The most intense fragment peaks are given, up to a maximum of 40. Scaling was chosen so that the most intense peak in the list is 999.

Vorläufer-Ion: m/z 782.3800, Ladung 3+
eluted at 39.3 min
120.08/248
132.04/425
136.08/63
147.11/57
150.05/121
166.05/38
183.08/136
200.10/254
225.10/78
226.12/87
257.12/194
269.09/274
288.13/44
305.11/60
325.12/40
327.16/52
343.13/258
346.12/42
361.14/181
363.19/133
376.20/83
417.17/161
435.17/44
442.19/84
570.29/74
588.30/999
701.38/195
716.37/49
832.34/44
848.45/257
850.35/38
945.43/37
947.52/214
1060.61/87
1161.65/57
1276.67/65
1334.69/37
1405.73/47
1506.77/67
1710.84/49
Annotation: y1 (147.11); y3 (363.19); y5 (588.30); y6 (701.38); y7 (848.45); y8 (947.52); y9 (1060.61); y10 (1161.65); y11 (1276.67); y12 (1405.73); y13 (1506.77); y5-H2O (570.29); int AQ (200.10); int PQ (226.12); int AQG (257.12); int PQT (327.16); int TED (346.12); int PQTD (442.19); Imm-F (120.08)
Peptide: FC[Carbamidomethyl]KAQGFTEDTIVFLPQTDK (highly likely)
Monoisotopic mass: 2344.1409 Da | Error: -9.7 ppm | Precursor neutral mass: 2344.118 Da | Residues whose order the peaks leave open: F1-F7, P16-Q17, T18-D19

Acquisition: organism=Homo sapiens. The sample: material: urine; clinical group: healthy; extract: protein fraction (ultrafiltration retentate, digested); fraction: fraction 3-5; method: LC-MS/MS, Q Exactive. Fragmented using HCD.